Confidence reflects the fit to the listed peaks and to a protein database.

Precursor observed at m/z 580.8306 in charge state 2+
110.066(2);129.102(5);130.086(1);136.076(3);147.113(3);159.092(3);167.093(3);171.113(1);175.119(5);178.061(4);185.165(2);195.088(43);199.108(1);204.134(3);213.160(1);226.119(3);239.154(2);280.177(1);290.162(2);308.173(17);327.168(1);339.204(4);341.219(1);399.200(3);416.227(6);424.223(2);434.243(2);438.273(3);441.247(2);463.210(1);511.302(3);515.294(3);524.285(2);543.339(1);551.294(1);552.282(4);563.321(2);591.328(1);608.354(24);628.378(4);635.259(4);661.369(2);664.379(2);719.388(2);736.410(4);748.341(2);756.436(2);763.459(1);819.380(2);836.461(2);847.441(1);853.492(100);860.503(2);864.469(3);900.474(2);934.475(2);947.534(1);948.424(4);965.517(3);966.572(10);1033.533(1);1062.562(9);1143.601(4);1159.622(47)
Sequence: GHIPQLVPSGR - 0.99
Elemental formula: C51H85N17O14
Mass error: +0.4 ppm
Matched intensity: 56%
Backbone bonds with an ion: 7 of 10
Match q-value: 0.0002
Observed mass: 1159.647 Da
Order not fixed by the main ion series: G1-H2, P8-G10
Fragment ions: [(853.492, "y8"), (195.088, "b2"), (308.173, "b3"), (966.572, "y9"), (416.227, "y4"), (175.119, "y1"), (339.204, "internal IPQ"), (628.378, "y6"), (399.200, "y4-NH3"), (167.093, "a2"), (226.119, "internal PQ"), (515.294, "y5"), (438.273, "internal PQLV"), (185.165, "internal LV-CO"), (836.461, "y8-NH3"), (756.436, "y7"), (290.162, "b3-H2O"), (280.177, "a3"), (213.160, "internal LV"), (341.219, "internal QLV")]

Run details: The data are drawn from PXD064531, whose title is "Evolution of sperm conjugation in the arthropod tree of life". Experimental condition: organism: Cuerna striata; material: spermatostyles (pooled from several males); extract: SDS-PAGE gel slice, in-gel tryptic digest; fraction: gel slice 2. The enzyme used for digestion was trypsin. Measurements were performed with Orbitrap Fusion Lumos as the instrument.